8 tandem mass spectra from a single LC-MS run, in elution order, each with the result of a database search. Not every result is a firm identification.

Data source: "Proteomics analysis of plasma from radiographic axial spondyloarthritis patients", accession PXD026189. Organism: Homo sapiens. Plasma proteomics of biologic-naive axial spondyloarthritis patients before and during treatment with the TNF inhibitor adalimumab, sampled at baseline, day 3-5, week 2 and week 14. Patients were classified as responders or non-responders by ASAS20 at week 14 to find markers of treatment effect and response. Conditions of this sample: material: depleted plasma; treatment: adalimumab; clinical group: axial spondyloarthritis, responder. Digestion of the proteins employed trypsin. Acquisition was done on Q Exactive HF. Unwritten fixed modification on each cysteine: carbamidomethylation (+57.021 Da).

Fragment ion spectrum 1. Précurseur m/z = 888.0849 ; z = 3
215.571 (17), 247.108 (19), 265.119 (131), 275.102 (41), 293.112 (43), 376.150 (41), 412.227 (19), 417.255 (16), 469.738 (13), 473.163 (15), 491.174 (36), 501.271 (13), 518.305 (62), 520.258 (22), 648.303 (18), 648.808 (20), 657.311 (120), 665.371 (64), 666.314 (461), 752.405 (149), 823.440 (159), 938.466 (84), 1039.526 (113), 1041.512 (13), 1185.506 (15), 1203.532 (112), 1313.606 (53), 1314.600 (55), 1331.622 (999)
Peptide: none found

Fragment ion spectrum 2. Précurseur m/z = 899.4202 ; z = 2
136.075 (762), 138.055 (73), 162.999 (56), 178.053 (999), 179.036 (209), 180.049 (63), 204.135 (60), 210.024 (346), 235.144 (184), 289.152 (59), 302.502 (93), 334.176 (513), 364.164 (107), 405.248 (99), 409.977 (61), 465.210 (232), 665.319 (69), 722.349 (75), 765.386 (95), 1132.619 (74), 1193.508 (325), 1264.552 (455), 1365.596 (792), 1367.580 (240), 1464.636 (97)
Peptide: LGYVTAD[Dehydrated]GETSGSITCGK, 0.30 or LGYVTADGETS[Dehydrated]GSITCGK, 0.25 or LGYVTADGE[Dehydrated]TSGSITCGK, 0.20 or LGYVTADGET[Dehydrated]SGSITCGK, 0.15
Same sequence; the site is what is uncertain.
Organism: Homo sapiens
Interpreted peaks, taking the likeliest candidate: 204.135 is y2, 364.164 is y3, 465.210 is y4, 665.319 is y6, 722.349 is y7, 1193.508 is y12, 1264.552 is y13, 1365.596 is y14, 1464.636 is y15, 334.176 is b3, 136.075 is imm(Y)

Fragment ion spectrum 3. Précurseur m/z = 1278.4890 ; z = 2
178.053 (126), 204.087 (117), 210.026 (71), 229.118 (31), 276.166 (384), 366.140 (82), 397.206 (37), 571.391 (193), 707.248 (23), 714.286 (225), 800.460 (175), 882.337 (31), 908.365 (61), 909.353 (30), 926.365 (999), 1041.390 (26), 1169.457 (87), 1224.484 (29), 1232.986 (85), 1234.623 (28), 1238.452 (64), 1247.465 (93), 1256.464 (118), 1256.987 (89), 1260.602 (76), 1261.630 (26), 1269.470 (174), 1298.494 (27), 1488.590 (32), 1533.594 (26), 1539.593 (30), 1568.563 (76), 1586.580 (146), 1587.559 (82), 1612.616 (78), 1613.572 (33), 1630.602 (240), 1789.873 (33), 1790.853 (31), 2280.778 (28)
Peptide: EVVSLTEACCAEGADPDCYDTR and a potassium ion in place of a proton (+37.956 Da), position not fixed by the fragments, 0.40 or anything else, 0.60
Interpreted peaks: 276.166 is y2, 714.286 is y5, 926.365 is y7, 1041.390 is y8, 1169.457 is y10, 1298.494 is y11, 366.140 is b3, 1630.602 is b15, 1269.470 is parent-H2O(2+)

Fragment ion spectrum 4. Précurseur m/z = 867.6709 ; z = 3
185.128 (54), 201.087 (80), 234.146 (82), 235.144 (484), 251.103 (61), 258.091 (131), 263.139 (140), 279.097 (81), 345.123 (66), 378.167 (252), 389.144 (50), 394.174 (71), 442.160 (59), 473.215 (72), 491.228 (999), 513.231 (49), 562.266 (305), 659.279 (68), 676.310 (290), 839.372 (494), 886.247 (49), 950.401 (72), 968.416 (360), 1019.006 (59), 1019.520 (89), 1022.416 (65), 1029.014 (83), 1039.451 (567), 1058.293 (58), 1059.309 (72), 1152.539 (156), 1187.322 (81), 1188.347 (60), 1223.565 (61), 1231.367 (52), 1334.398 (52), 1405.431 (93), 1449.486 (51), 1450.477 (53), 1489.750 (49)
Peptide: VYDYYETDEFAIAEYNAPCSK with an iron(III) ion in place of three protons (+52.911 Da) (unlocalised), 0.90
Organism: Homo sapiens
Interpreted peaks: 234.146 is y2, 394.174 is y3, 491.228 is y4, 562.266 is y5, 676.310 is y6, 839.372 is y7, 968.416 is y8, 1039.451 is y9, 1152.539 is y10, 1223.565 is y11, 263.139 is b2, 378.167 is b3, 1231.367 is b9, 473.215 is y4-H2O, 659.279 is y6-NH3, 950.401 is y8-H2O, 235.144 is a2, 185.128 is int(AI), 201.087 is int(AE), 251.103 is int(YD-CO), 258.091 is int(PC), 279.097 is int(YD), 345.123 is int(PCS), 442.160 is int(YDY)

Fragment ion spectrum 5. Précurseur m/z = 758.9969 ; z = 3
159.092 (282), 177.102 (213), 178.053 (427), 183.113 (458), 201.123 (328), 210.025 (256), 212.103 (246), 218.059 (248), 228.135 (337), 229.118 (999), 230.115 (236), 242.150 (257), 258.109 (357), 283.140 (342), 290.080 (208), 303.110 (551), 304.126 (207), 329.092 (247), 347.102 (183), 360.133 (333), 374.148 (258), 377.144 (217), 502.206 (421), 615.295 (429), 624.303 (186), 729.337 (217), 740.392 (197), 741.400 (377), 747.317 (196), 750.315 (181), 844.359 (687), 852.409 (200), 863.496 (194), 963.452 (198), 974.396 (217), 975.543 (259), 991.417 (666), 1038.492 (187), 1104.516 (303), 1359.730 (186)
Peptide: AACAQLNDFLQEYGTQ[Deamidated]GCQV as its M+1 isotope, 0.75 or AACAQLNDFLQ[Deamidated]EYGTQGCQV as its M+1 isotope, 0.05 or anything else, 0.20
Interpreted peaks, taking the likeliest candidate: 750.315 is y7, 303.110 is b3, 374.148 is b4, 502.206 is b5, 615.295 is b6, 729.337 is b7, 844.359 is b8, 991.417 is b9, 1104.516 is b10, 228.135 is y2-H2O, 229.118 is y2-NH3, 974.396 is b9-NH3, 347.102 is int(Q[Deamidated]GC), 360.133 is int(CAQ), 377.144 is int(NDF)

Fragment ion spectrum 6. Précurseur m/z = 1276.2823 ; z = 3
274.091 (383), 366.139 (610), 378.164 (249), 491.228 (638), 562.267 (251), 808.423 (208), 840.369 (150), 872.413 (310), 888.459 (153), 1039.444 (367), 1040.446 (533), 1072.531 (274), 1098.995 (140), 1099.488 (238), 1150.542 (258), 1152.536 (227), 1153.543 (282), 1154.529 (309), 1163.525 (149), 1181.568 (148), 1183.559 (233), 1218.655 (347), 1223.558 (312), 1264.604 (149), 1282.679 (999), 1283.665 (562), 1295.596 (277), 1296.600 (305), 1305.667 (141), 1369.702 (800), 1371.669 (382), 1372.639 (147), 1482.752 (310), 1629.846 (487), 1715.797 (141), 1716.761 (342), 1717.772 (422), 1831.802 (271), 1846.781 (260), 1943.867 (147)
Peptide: FATTFYQ[Deamidated]HLADSKNDNDNIFLSPLSISTAFAM[Oxidation]TK as its M+1 isotope, 0.35 or FATTFYQHLADSKN[Deamidated]DNDNIFLSPLSISTAFAM[Oxidation]TK as its M+1 isotope, 0.10 or anything else, 0.55
Interpreted peaks, taking the likeliest candidate: 872.413 is y8, 1072.531 is y10, 1282.679 is y12, 1369.702 is y13, 1629.846 is y15, 1181.568 is b10, 1296.600 is b11, 1098.995 is b19(2+), 378.164 is y3-NH3, 808.423 is y8-CH4SO, 1163.525 is b20-H2O(2+), 1099.488 is b19(2+) M+1

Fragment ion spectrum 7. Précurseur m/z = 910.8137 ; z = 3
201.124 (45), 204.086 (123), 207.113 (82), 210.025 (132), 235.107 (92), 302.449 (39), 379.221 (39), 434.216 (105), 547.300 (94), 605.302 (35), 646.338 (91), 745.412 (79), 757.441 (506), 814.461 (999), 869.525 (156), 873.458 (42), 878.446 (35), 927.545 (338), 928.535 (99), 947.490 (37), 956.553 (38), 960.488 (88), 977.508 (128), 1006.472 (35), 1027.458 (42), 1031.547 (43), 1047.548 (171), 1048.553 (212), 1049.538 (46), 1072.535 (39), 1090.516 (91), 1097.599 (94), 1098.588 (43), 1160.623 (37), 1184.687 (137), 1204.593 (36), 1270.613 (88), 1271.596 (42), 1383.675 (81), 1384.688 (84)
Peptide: AYYSTVDQVKDLYSGLIGPLIVCR, 0.90
PTMs: only the fixed ones
Theoretical neutral mass: 2729.4098 Da
Organism: Homo sapiens
Specificity: one end was not made by the enzyme
Interpreted peaks: 434.216 is y3, 547.300 is y4, 757.441 is y6, 379.221 is y6(2+), 814.461 is y7, 927.545 is y8, 1184.687 is y11, 235.107 is b2, 1027.458 is b9, 1270.613 is b11, 1383.675 is b12, 207.113 is a2, 201.124 is int(TV), 1384.688 is b12 M+1

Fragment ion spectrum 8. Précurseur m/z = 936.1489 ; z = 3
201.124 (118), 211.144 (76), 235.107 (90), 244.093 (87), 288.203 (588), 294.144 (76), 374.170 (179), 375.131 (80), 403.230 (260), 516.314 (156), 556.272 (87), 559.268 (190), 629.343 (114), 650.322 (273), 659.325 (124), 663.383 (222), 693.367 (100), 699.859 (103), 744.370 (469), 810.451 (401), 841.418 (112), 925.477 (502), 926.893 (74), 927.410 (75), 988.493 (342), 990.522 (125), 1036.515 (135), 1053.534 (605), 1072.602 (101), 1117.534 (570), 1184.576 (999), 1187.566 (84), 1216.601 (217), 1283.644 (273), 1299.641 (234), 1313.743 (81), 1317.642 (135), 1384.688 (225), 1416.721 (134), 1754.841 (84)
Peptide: GRAGEGLGRNWYVTPEITITDNDLR as its M+3 isotope, 0.55 or anything else, 0.45
Interpreted peaks: 288.203 is y2, 403.230 is y3, 1053.534 is y17(2+), 1317.642 is b12, 659.325 is b12(2+), 1416.721 is b13, 1299.641 is b12-H2O, 650.322 is b12-H2O(2+), 699.859 is b13-H2O(2+), 244.093 is int(GEG)